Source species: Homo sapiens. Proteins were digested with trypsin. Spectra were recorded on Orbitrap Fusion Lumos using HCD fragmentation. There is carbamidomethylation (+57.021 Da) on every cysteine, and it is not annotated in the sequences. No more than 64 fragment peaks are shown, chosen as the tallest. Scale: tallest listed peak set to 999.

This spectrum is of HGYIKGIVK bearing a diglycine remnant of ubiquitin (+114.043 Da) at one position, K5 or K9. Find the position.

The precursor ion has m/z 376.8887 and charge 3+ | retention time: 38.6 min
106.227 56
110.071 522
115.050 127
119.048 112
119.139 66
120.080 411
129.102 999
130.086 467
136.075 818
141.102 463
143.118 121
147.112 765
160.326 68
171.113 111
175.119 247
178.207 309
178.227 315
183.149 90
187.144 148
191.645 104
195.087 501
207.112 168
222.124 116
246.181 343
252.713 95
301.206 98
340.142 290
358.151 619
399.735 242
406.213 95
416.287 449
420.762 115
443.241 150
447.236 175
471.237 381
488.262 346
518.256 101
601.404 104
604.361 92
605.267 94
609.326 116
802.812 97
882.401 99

Looking at y1 at 147.112, y2 at 246.181 and y4 at 416.287, the match is with K5, not with K9. With the modification at K5, the peptide reads HGYIK[GG]GIVK.

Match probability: 99%
Ion assignments: 147.11 (y1 +K), 246.18 (y2 +V), 416.29 (y4 +GI), 195.09 (b2 +HG), 358.15 (b3 +Y), 471.24 (b4 +I), 129.10 (y1-H2O), 130.09 (y1-NH3), 340.14 (b3-H2O), 443.24 (a4), 143.12 (internal GI-CO), 171.11 (internal GI), 110.07 (Imm-H), 136.08 (Imm-Y)